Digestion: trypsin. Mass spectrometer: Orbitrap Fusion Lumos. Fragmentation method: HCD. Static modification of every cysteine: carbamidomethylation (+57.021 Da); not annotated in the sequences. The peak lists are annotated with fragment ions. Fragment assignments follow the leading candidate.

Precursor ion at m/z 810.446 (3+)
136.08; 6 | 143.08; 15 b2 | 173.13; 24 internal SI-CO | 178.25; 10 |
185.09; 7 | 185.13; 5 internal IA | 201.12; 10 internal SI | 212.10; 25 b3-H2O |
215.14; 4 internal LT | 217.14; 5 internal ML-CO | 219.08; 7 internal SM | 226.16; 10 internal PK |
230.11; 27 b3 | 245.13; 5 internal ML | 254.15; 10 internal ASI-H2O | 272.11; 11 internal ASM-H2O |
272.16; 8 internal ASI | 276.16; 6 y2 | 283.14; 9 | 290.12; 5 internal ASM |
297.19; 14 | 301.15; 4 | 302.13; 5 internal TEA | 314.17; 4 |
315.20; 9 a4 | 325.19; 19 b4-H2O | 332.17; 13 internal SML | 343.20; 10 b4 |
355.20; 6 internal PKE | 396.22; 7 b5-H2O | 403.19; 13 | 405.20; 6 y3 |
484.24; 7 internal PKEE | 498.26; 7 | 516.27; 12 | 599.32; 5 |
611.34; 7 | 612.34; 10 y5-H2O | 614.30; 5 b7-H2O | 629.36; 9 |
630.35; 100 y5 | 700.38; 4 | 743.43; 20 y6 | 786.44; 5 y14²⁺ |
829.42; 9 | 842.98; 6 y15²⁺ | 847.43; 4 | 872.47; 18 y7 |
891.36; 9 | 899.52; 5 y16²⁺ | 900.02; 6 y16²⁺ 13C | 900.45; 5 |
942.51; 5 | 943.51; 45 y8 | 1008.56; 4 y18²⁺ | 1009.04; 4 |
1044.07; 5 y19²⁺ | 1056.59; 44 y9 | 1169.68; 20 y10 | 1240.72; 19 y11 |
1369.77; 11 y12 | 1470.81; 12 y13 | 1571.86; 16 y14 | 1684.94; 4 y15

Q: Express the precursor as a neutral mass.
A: It is 2428.316 Da, since (m/z − 1.00728) × 3 gives that value.

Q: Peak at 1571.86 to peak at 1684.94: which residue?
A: Gap of 113.08 observed, consistent with residue mass 113.08 for leucine or isoleucine (L/I).

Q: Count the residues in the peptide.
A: It has 23 residues.

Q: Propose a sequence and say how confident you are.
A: {"AASIASMLLTTEAIIAEIPKEEK": "near certain, 99%"}

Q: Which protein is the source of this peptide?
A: Chaperonin GroEL 1 (groEL1, Q2RL13), residues 505 to 527; it is shared, with other genes numbering 1.

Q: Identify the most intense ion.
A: You are looking at y5 at m/z 630.35, which corresponds to the last 5 residues (PKEEK), charge 1+.